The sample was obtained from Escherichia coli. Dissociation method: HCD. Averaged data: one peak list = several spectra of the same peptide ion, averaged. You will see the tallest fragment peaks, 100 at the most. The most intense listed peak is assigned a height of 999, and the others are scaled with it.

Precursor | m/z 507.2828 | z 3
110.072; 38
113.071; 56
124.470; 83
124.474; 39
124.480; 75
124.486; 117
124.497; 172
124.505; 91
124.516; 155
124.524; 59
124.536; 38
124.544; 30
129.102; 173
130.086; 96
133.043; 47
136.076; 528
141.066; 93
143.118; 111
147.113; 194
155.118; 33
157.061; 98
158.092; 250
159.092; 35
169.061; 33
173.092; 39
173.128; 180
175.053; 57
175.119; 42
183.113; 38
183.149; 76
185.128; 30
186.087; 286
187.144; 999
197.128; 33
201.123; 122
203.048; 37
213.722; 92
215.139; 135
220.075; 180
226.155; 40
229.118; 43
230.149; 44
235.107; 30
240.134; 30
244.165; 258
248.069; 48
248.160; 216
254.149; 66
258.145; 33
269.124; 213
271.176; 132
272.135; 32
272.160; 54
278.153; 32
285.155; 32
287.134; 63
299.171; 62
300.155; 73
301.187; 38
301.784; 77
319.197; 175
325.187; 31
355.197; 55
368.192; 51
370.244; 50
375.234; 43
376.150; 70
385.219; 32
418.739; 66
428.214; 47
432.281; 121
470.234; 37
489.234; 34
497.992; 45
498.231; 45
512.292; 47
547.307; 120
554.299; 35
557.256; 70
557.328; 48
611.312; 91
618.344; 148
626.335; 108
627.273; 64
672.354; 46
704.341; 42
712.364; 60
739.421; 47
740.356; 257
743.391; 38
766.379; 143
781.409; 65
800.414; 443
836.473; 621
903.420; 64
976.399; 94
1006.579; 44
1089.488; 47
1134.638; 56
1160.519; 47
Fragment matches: 110.072: immonium H, 158.092: a2, 169.061: b2-NH3, 175.119: y1, 186.087: b2, 240.134: int. TVG-H2O, 254.149: int. ATV-H2O, 258.145: int. TVG, 269.124: b3-H2O, 272.160: int. ATV, 285.155: int. VGAG, 287.134: b3, 299.171: int. GAGL, 325.187: int. PIN, 368.192: b4-H2O, 375.234: y3, 418.739: y7++, 512.292: y4, 626.335: y5, 739.421: y6, 836.473: y7, 1006.579: y9, 1134.638: y11
Proposed peptides:
1. NATVGAGLPINHTVR | 0.99
PTMs: none | Chemical formula: C65H110N22O20 | Monoisotopic mass: 1518.8267 Da | Matched intensity: 22% | Bonds covered: 10 of 14 | Protein's organism: Escherichia coli | Order not fixed by the main ion series: N1-A2, G5-A6, G7-L8, T13-V14